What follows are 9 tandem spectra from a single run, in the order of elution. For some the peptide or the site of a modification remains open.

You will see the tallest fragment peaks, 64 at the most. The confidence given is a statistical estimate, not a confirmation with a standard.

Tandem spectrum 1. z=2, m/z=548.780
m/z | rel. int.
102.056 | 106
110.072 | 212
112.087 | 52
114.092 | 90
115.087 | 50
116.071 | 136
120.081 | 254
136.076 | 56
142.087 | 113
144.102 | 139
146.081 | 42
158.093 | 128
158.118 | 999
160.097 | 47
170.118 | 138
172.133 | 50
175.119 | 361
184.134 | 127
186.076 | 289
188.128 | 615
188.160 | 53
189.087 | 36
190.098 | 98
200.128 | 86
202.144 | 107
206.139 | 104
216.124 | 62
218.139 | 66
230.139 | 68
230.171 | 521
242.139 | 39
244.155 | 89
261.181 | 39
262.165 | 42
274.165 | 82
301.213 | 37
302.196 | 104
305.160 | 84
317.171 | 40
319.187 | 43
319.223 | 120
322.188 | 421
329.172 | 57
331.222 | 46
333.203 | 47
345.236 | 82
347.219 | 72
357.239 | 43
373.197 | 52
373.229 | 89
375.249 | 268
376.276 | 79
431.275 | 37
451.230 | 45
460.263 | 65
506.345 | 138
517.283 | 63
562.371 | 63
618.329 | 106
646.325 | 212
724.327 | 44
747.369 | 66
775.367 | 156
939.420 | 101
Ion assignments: 102.056 is immonium E, 112.087 is immonium R-NH3, 120.081 is immonium F, 158.093 is y1-NH3, 175.119 is y1, 230.171 is intact tag, 305.160 is y2-NH3, 322.188 is y2, 345.236 is a1, 373.229 is b1, 451.230 is y3, 460.263 is b2, 517.283 is b3, 618.329 is a4, 646.325 is b4, 724.327 is y6, 747.369 is a5, 775.367 is b5
Proposed peptide: (+229.16)-E(+14.02)SGEEFR
How sure: 90%
Matched intensity: 35%; Bonds covered: 6 of 6; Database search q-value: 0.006; Source protein: Alpha-2-macroglobulin receptor-associated protein (Lrpap1, P55302); Species: Mus musculus

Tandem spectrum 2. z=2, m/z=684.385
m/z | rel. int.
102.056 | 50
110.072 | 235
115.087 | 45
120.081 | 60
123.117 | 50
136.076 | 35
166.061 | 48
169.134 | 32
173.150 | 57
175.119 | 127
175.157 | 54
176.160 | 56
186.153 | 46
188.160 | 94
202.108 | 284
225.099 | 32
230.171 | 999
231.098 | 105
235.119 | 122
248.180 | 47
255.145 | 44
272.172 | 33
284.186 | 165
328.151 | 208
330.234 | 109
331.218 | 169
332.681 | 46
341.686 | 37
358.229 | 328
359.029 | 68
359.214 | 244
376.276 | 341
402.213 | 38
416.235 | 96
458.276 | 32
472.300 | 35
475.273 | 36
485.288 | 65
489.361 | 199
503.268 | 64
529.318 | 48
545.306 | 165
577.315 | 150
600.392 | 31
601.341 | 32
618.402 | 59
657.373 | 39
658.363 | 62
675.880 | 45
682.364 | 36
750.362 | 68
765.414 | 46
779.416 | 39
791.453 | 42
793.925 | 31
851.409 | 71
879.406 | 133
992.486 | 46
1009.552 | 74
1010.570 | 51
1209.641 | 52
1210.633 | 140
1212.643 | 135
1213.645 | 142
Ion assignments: 102.056 is immonium E, 230.171 is intact tag, 331.218 is a1, 359.214 is b1, 376.276 is y1, 416.235 is b2, 475.273 is a3, 489.361 is y2, 503.268 is b3, 600.392 is y3-H2O, 618.402 is y3, 750.362 is b5, 791.453 is y4-NH3, 851.409 is a6, 879.406 is b6, 992.486 is b7, 1009.552 is y7
Proposed peptide: (+229.16)-EGSGW(+3.99)ELK(+229.16)
How sure: 90%
Matched intensity: 41%; Bonds covered: 6 of 7; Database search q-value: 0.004; Source protein: Thiamine-triphosphatase (Thtpa, Q8JZL3); Species: Mus musculus

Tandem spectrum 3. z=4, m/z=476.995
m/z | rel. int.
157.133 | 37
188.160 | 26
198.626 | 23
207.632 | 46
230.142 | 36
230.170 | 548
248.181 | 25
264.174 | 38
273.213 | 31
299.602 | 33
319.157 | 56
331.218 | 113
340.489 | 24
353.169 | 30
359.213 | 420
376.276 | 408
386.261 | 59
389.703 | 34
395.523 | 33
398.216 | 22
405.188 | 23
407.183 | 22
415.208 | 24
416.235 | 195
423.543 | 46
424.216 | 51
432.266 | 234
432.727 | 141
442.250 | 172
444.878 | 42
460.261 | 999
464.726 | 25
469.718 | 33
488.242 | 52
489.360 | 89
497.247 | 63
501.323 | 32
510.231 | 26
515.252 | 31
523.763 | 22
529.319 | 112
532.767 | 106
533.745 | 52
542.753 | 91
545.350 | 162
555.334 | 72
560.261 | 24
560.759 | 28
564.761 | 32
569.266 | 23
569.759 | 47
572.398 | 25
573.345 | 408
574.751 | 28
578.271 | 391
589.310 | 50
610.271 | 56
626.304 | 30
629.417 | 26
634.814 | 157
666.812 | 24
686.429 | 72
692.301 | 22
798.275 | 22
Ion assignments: 230.170 is intact tag, 331.218 is a1, 359.213 is b1, 376.276 is y1, 432.266 is a2, 442.250 is b2-H2O, 460.261 is b2, 489.360 is y2, 542.753 is y7-CH4SO++, 545.350 is a3, 555.334 is b3-H2O, 572.398 is y3-CH4SO, 573.345 is b3, 574.751 is y7++, 578.271 is y8-CH4SO++, 610.271 is y8++, 629.417 is y4-CH4SO, 634.814 is y9-CH4SO++, 666.812 is y9++, 686.429 is b4
Proposed peptide: (+229.16)-ETILAEC(+57.02)QGM(+15.99)IK(+229.16) and a calcium ion in place of two protons (+37.947 Da), position not fixed by the fragments
How sure: 90%
Source protein: Cullin-5 (Cul5, Q9D5V5); Species: Mus musculus

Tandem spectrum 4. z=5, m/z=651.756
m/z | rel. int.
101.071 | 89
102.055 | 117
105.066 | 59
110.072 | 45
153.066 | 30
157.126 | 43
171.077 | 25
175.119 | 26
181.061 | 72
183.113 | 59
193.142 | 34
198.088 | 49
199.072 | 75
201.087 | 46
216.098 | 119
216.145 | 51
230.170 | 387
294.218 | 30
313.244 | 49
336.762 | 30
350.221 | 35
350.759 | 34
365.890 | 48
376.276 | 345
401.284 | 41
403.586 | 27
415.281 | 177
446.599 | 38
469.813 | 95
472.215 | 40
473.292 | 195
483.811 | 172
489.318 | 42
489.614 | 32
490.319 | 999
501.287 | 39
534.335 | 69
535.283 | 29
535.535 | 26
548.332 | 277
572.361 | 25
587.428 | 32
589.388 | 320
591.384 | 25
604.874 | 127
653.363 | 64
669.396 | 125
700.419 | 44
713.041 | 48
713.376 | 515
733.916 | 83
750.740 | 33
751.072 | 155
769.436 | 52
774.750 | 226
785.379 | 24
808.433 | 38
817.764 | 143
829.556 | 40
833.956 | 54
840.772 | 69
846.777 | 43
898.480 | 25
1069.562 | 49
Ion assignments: 101.071 is immonium Q, 102.055 is immonium E, 110.072 is immonium H, 198.088 is int(SQ-H2O), 201.087 is int(EA), 216.098 is int(SQ), 230.170 is intact tag, 294.218 is b1++, 350.759 is b2++, 365.890 is b5+++, 376.276 is y1, 403.586 is b6+++, 415.281 is b3++, 446.599 is b7+++, 472.215 is int(ERAD), 473.292 is y2-NH3, 483.811 is b4++, 489.614 is b8+++, 490.319 is y2, 548.332 is b5++, 572.361 is y3-NH3, 587.428 is b1, 589.388 is y3, 604.874 is b6++, 669.396 is b7++, 700.419 is y4-NH3, 713.376 is b14+++, 733.916 is b8++, 751.072 is b15+++, 769.436 is b9++, 774.750 is b16+++, 817.764 is b17+++, 829.556 is b3, 833.956 is b10++, 846.777 is b18+++, 898.480 is b11++, 1069.562 is b14++
Proposed peptide: (+229.16)-K(+229.16)IQ(+0.98)HELEEAEERADIAESQVNK(+229.16)
How sure: 50%
Not ruled out: (+229.16)-K(+229.16)LQ(+0.98)HELEEAEERADIAESQVNK(+229.16) - 50%
These differ only by I and L, which have the same mass.

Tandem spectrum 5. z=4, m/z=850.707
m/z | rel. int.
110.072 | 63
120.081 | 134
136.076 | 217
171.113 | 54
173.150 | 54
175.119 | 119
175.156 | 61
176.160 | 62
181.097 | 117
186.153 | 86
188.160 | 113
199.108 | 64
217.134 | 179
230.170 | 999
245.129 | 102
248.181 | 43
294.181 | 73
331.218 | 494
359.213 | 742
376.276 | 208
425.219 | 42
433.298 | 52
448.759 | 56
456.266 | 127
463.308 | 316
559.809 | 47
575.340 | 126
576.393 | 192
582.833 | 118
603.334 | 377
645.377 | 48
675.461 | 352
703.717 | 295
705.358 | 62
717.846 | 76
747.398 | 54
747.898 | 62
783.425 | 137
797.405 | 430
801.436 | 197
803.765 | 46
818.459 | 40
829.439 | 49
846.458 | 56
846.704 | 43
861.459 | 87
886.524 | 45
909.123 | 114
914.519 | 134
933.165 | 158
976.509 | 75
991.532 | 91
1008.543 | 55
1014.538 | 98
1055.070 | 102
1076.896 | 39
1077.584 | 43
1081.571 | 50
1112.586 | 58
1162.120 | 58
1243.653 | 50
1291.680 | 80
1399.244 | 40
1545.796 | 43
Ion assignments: 120.081 is immonium F, 136.076 is immonium Y, 171.113 is int(PT-CO), 181.097 is int(PT-H2O), 199.108 is int(PT), 217.134 is int(PF-CO), 230.170 is intact tag, 245.129 is int(PF), 331.218 is a1, 359.213 is b1, 376.276 is y1, 456.266 is b2, 463.308 is y2, 575.340 is a3, 576.393 is y3, 582.833 is y7++, 603.334 is b3, 675.461 is y4, 703.717 is y13+++, 783.425 is b5-H2O, 801.436 is b5, 829.439 is y16+++, 846.458 is precursor-NH3++++, 846.704 is precursor-NH3++++ 13C, 886.524 is a6, 909.123 is b18+++, 914.519 is b6, 933.165 is y19+++, 991.532 is y6-NH3, 1014.538 is y21+++, 1055.070 is y13++, 1077.584 is b7, 1112.586 is y14++, 1162.120 is y15++, 1243.653 is y16++, 1291.680 is b9, 1399.244 is y19++
Proposed peptide: (+229.16)-EPFPTIYVDSQK(+229.16)ENERW(+31.99)DVISK(+229.16)
How sure: 85%
Matched intensity: 77%; Bonds covered: 13 of 21; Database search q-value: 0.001; Source protein: Asparagine--tRNA ligase, cytoplasmic (Nars1, Q8BP47); Species: Mus musculus

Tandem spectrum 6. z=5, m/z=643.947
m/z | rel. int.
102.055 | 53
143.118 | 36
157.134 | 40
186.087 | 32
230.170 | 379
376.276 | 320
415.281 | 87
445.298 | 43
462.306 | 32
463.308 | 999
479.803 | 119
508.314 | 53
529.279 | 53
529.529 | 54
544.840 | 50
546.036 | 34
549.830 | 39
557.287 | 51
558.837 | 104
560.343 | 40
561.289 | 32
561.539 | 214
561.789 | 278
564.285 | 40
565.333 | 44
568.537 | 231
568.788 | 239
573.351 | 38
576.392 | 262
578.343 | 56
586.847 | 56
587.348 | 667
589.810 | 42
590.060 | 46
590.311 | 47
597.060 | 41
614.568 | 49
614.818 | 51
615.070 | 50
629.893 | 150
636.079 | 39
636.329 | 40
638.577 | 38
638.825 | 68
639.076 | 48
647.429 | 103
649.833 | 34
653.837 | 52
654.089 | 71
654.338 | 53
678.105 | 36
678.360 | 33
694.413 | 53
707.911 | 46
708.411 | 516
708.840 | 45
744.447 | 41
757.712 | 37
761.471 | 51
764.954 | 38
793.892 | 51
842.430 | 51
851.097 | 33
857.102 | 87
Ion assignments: 102.055 is immonium E, 186.087 is int(AN), 230.170 is intact tag, 376.276 is y1, 415.281 is b3++, 445.298 is y2-H2O, 463.308 is y2, 479.803 is b4++, 508.314 is b5++, 549.830 is b6-H2O++, 558.837 is b6++, 576.392 is y3, 578.343 is b7-H2O++, 587.348 is b7++, 647.429 is y4, 708.411 is b9++, 708.840 is y11++, 744.447 is y5-NH3, 761.471 is y5, 764.954 is b10++, 793.892 is y13++
Proposed peptide: (+229.16)-IK(+229.16)EEGTGIELTGIGSC(+57.02)EIANALSK(+229.16), carrying a calcium ion in place of two protons (+37.947 Da) at an undetermined site
How sure: 90%
Source protein: Pregnancy zone protein (Pzp, Q61838); Species: Mus musculus

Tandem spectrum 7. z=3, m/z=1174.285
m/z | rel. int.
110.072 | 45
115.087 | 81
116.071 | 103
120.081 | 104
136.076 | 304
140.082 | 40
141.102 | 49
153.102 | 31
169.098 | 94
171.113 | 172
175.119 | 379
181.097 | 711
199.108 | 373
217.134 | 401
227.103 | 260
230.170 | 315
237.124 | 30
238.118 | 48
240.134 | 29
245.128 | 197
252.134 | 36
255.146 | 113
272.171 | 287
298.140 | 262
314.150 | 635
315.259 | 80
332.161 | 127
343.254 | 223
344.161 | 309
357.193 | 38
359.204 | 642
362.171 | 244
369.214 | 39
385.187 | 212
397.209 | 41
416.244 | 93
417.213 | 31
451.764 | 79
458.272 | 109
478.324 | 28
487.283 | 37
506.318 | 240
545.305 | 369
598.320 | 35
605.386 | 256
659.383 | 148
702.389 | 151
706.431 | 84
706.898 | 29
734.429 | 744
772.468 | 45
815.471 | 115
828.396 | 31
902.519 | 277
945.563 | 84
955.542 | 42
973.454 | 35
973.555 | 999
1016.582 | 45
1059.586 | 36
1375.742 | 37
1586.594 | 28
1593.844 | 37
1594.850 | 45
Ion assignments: 120.081 is immonium F, 136.076 is immonium Y, 141.102 is int(PA-CO), 169.098 is int(PA), 171.113 is int(AV), 175.119 is y1, 181.097 is int(PT-H2O), 199.108 is int(PT), 217.134 is int(PF-CO), 227.103 is int(EP), 230.170 is intact tag, 240.134 is int(PAA), 245.128 is int(PF), 255.146 is y2-NH3, 272.171 is y2, 298.140 is int(EPA), 314.150 is int(PFS-H2O), 315.259 is a1, 332.161 is int(PFS), 343.254 is b1, 344.161 is int(PTY-H2O), 359.204 is y3, 362.171 is int(PTY), 397.209 is int(VEPA), 458.272 is y4, 478.324 is a2, 506.318 is b2, 545.305 is y5, 605.386 is b3, 706.431 is a4, 734.429 is b4, 902.519 is b6, 945.563 is a7, 955.542 is b7-H2O, 973.555 is b7, 1375.742 is b11
Proposed peptide: (+229.16)-LYVEPAAPFSAPTYMPTPEAVSRIRSVSPR selected as M+2
How sure: 90%
Matched intensity: 85%; Bonds covered: 12 of 29; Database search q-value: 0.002; Source protein: Titin (Ttn, A2ASS6); Species: Mus musculus

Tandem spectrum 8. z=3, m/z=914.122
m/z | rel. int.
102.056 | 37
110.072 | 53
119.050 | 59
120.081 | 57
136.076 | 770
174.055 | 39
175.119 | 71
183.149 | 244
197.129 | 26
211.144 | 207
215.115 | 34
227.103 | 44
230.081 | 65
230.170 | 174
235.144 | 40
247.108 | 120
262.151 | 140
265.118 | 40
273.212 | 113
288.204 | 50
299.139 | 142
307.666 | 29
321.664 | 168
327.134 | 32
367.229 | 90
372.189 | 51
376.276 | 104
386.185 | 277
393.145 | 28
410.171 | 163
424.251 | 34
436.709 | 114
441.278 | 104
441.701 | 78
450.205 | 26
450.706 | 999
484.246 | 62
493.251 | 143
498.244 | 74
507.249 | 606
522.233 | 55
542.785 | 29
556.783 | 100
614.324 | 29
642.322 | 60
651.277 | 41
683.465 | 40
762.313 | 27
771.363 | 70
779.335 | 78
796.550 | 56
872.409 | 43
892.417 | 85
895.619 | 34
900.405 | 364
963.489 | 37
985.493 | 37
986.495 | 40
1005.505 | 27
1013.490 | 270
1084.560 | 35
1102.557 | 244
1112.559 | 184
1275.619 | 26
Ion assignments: 102.056 is immonium E, 110.072 is immonium H, 136.076 is immonium Y, 175.119 is y1, 183.149 is int(PL-CO), 197.129 is int(VP), 211.144 is int(PL), 230.170 is intact tag, 247.108 is int(YT-H2O), 262.151 is y2, 265.118 is int(YT), 299.139 is int(YY-CO), 321.664 is b3++, 327.134 is int(YY), 367.229 is b1, 386.185 is b4++, 424.251 is b2, 441.701 is b5-H2O++, 450.706 is b5++, 498.244 is b6-H2O++, 507.249 is b6++, 522.233 is y4, 556.783 is b7++, 614.324 is a3, 642.322 is b3, 651.277 is y5, 762.313 is y6-NH3, 771.363 is b4, 779.335 is y6, 872.409 is a5, 892.417 is y7, 900.405 is b5, 985.493 is y16++, 1005.505 is y8, 1013.490 is b6, 1084.560 is a7, 1102.557 is y9, 1112.559 is b7, 1275.619 is b8
Proposed peptide: (+229.16)-HGW(+31.99)EELVYYTVPLIQEMESR
How sure: 90%
Matched intensity: 80%; Bonds covered: 16 of 19; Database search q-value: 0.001; Source protein: Protein NipSnap homolog 2 (Nipsnap2, O55126); Species: Mus musculus

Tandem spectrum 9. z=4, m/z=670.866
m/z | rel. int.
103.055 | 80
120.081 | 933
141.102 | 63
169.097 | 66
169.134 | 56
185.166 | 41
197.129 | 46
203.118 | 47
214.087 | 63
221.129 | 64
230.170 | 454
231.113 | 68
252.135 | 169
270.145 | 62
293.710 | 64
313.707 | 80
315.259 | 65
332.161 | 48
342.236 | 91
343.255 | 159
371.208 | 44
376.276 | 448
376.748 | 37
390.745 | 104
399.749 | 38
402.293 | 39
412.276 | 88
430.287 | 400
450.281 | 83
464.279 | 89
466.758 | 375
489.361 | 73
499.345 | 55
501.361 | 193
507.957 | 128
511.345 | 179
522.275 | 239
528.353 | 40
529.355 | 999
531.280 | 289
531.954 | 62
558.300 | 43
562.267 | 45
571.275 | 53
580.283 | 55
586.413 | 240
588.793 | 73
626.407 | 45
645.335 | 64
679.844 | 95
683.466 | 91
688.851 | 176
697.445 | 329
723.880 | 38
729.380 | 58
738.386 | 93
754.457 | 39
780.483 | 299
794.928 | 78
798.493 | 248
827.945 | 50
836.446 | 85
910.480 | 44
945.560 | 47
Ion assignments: 120.081 is immonium F, 141.102 is int(PA-CO), 169.097 is int(PA), 169.134 is int(VP-CO), 197.129 is int(VP), 230.170 is intact tag, 252.135 is int(PGP), 270.145 is int(PAT), 293.710 is y3++, 315.259 is a1, 342.236 is y4++, 343.255 is b1, 376.276 is y1, 402.293 is a2, 412.276 is b2-H2O, 430.287 is b2, 489.361 is y2, 501.361 is a3, 511.345 is b3-H2O, 522.275 is y8-H2O++, 529.355 is b3, 531.280 is y8++, 580.283 is y9-NH3++, 586.413 is y3, 588.793 is y9++, 626.407 is b4, 645.335 is y10++, 679.844 is y11-H2O++, 683.466 is y4, 688.851 is y11++, 697.445 is b5, 729.380 is y12-H2O++, 738.386 is y12++, 780.483 is b6-H2O, 794.928 is y13++, 798.493 is b6, 945.560 is b7
Proposed peptide: (+229.16)-LSVPATFM(+15.99)LVSLDEGPGPPIK(+229.16) with a calcium ion in place of two protons (+37.947 Da); the site is not settled
How sure: 85%
Source protein: Ubiquitin carboxyl-terminal hydrolase 9X (Usp9x, P70398); Species: Mus musculus

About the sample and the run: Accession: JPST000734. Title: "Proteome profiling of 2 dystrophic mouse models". Sample: Mus musculus. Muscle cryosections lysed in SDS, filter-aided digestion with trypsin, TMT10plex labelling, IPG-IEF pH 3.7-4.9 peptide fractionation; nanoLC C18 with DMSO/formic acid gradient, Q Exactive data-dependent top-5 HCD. The peptides come from proteins digested with trypsin. For these measurements the instrument was Q Exactive and fragmentation was done by HCD.